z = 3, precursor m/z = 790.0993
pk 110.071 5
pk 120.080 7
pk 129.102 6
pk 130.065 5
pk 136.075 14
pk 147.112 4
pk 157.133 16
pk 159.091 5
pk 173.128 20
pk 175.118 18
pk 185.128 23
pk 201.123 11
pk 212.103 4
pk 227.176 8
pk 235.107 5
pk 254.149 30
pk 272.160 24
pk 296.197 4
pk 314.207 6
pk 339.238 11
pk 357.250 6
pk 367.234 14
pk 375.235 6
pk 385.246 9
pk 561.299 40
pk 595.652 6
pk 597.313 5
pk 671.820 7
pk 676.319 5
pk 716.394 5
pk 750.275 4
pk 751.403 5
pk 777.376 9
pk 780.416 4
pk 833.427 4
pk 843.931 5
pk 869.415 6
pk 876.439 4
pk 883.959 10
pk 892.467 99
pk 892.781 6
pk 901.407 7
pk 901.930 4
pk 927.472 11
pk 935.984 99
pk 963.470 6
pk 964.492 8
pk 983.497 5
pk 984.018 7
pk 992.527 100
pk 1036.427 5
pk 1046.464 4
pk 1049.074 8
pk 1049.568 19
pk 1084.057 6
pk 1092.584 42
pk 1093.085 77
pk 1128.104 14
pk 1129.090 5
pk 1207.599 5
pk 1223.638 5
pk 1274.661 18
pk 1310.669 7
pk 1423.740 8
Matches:
* LASILSPQQRPTLSVTDGESLR (0.99)
Formula: C101H174N30O35
Monoisotopic mass: 2367.2758 Da
Error: +0.1 ppm
Matched intensity: 81%
Source protein: Tetratricopeptide repeat-containing protein (TGME49_287480, S8GH21)
Position in protein: 314-335
Protein's organism: Toxoplasma gondii
Observed mass: 2367.276 Da
Residues whose order the peaks leave open: Q8-R10, P11-L13, G18-E19, S20-L21
Identified fragments:
157.133 → a2
173.128 → internal-SI-CO
175.118 → y1
185.128 → b2
201.123 → internal-SI
227.176 → internal-IL
254.149 → b3-H2O
272.160 → b3
296.197 → internal-SIL-H2O
314.207 → internal-SIL
357.250 → a4
367.234 → b4-H2O
375.235 → y3
385.246 → b4
561.299 → y5
676.319 → y6
777.376 → y7
843.931 → y15++
876.439 → y8
883.959 → y16-NH3++
892.467 → y16++
927.472 → y17-NH3++
935.984 → y17++
963.470 → y9
984.018 → y18-NH3++
992.527 → y18++
1049.074 → y19++
1049.568 → y19++ M+1
1084.057 → y20-NH3++
1092.584 → y20++
1093.085 → y20++ M+1
1128.104 → y21++
1274.661 → y12

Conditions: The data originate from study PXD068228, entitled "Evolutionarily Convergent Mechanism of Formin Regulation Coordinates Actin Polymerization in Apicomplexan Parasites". The biological source of the sample is Toxoplasma gondii ME49. Sample conditions: strain: ME49; extract: in-gel tryptic digest. Proteins were digested with trypsin. The data come from Orbitrap Eclipse.